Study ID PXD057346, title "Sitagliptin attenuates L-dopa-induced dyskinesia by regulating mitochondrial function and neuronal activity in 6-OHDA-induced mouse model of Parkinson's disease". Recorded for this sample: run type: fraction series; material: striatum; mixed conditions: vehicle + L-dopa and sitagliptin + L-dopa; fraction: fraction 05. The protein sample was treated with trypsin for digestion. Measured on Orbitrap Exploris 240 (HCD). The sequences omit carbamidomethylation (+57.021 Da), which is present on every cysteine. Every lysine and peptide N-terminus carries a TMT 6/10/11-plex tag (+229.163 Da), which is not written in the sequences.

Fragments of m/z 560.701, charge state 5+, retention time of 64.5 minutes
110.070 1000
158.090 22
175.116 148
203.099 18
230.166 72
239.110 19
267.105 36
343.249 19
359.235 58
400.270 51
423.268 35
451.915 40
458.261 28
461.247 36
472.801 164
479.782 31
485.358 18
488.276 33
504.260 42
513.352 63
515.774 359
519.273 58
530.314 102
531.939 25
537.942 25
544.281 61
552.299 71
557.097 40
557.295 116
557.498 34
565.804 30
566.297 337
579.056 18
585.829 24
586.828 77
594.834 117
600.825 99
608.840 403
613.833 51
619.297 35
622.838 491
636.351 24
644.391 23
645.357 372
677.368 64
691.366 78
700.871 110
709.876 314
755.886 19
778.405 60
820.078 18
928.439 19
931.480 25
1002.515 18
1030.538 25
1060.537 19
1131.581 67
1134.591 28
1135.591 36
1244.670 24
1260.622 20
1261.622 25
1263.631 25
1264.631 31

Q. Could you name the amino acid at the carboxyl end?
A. Arginine, R.

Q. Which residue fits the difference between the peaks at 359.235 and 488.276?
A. The separation is 129.041, consistent with glutamate (E) at residue mass 129.043.

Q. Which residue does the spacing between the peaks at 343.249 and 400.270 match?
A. The spacing comes out at 57.021. That corresponds to glycine (G), residue mass 57.021.

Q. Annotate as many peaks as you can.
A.
175.116  y(1) +R
359.235  y(3) +AI
488.276  y(4) +E
423.268  y(5)²⁺ +K
472.801  y(6)²⁺ +V
530.314  y(7)²⁺ +D
594.834  y(8)²⁺ +E
645.357  y(9)²⁺ +T
709.876  y(10)²⁺ +E
778.405  y(11)²⁺ +H
519.273  y(11)³⁺
343.249  b(1) +L
400.270  b(2) +G
513.352  b(3) +L
644.391  b(4) +M
458.261  b(6)²⁺ +RD
1030.538  b(7) +D
515.774  b(7)²⁺
1131.581  b(8) +T
566.297  b(8)²⁺
1244.670  b(9) +L
622.838  b(9)²⁺
691.366  b(10)²⁺ +H
461.247  b(10)³⁺
755.886  b(11)²⁺ +E
504.260  b(11)³⁺
537.942  b(12)³⁺ +T
928.439  b(14)²⁺ +ED
619.297  b(14)³⁺
158.090  y(1)-NH3
585.829  y(8)-H2O²⁺
636.351  y(9)-H2O²⁺
700.871  y(10)-H2O²⁺
613.833  b(9)-H2O²⁺
485.358  a(3)
557.097  prec-H2O⁵⁺
557.295  prec-NH3⁵⁺
239.110  internal-HE-CO
267.105  internal-HE
110.070  imm H
230.166  cleaved tag
557.498  prec-NH3⁵⁺ iso1

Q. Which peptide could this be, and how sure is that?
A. LGLMRDDTLHETEDVKEAIR
Probability: 0.99

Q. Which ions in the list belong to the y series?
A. y1, y3, y4, y5, y6, y7, y8, y9, y10 and y11.

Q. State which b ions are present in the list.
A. b1, b2, b3, b4, b6, b7, b8, b9, b10, b11, b12 and b14.

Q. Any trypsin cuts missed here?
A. The missed-cleavage count is 2, with no cut after R5 and K16.

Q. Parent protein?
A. Cytochrome b-c1 complex subunit 7 (Uqcrb, Q9D855), residues 30 to 49.